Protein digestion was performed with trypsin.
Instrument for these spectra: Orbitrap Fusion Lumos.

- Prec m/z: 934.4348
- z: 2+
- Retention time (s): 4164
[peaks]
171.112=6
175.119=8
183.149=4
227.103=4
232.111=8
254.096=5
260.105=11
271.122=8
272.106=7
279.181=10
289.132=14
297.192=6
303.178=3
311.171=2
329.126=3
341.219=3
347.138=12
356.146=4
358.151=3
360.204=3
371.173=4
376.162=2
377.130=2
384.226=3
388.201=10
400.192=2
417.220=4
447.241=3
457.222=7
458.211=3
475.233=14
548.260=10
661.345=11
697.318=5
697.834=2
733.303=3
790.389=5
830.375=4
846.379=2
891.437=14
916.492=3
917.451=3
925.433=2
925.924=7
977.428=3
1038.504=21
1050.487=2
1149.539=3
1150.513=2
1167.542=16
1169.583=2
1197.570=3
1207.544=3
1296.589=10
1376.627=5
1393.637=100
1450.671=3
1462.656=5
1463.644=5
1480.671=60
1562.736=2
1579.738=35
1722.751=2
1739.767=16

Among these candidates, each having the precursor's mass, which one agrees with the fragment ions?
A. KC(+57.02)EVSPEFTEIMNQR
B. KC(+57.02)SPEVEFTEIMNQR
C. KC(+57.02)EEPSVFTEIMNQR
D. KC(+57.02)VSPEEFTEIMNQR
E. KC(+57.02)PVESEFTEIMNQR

D, KC(+57.02)VSPEEFTEIMNQR. In terms of matched b and y ions, the counts are 16 for A, 16 for B, 15 for C, 20 for D and 15 for E.

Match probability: 99%
Assignments:
ion	m/z
y1	175.119
internal-PE	227.103
internal-C(+57.02)V-CO	232.111
internal-C(+57.02)V	260.105
b2-H2O	271.122
b2-NH3	272.106
b2	289.132
y2	303.178
internal-C(+57.02)VS-H2O	329.126
internal-C(+57.02)VS	347.138
internal-PEE	356.146
a3	360.204
b3-NH3	371.173
b3	388.201
y3-NH3	400.192
y3	417.220
a4	447.241
b4-H2O	457.222
b4-NH3	458.211
b4	475.233
y4	548.260
y5	661.345
y11 2+	697.318
internal-PEEFTE	733.303
y6	790.389
b7	830.375
y7	891.437
prec-H2O 2+	925.433
prec-NH3 2+	925.924
b8	977.428
y8	1038.504
y9-H2O	1149.539
y9-NH3	1150.513
y9	1167.542
y10	1296.589
y11-NH3	1376.627
y11	1393.637
y12-H2O	1462.656
y12-NH3	1463.644
y12	1480.671
y13	1579.738
y14-NH3	1722.751
y14	1739.767